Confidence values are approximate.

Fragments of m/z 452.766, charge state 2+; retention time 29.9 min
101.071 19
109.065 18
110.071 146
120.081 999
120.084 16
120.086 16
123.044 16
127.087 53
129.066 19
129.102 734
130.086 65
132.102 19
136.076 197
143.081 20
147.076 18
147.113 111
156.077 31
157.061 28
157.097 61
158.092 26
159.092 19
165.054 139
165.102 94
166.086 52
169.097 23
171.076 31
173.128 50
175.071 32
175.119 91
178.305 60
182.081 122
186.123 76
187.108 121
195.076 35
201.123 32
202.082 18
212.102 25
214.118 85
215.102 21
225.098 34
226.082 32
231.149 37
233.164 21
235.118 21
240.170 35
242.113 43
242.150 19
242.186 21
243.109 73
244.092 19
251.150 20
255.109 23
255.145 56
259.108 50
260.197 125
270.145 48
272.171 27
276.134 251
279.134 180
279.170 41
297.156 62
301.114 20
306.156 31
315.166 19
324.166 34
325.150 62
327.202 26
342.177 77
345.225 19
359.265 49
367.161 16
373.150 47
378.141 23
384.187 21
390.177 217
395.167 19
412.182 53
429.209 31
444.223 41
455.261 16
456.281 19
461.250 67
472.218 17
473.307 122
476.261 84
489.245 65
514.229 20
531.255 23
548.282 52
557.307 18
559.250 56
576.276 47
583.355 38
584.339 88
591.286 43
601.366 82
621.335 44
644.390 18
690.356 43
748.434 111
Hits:
1) GVFQNVLK 0.99
Modifications: none
Molecular formula: C42H69N11O11
Bonds covered: 6 of 7
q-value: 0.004
Protein match: Serine proteinase-like protein (O3P69_010878, D6N3A2)
Position in protein: 251-258
Species: Scylla paramamosain
Residues the ladder does not order: G1-V2
Ions assigned: 101.071 (imm Q); 120.081 (imm F); 129.102 (a2); 130.086 (y1-17); 147.113 (y1); 157.097 (b2); 242.186 (y2-18); 260.197 (y2); 327.202 (int(NVL)); 342.177 (int(QNV)); 359.265 (y3); 390.177 (int(FQN)); 455.261 (int(QNVL)); 456.281 (y4-17); 473.307 (y4); 489.245 (int(VFQN)); 584.339 (y5-17); 601.366 (y5); 748.434 (y6)

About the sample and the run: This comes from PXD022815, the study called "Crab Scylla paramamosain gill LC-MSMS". The sample derives from Scylla paramamosain. Digested with trypsin. Measured on Orbitrap Fusion Lumos (HCD).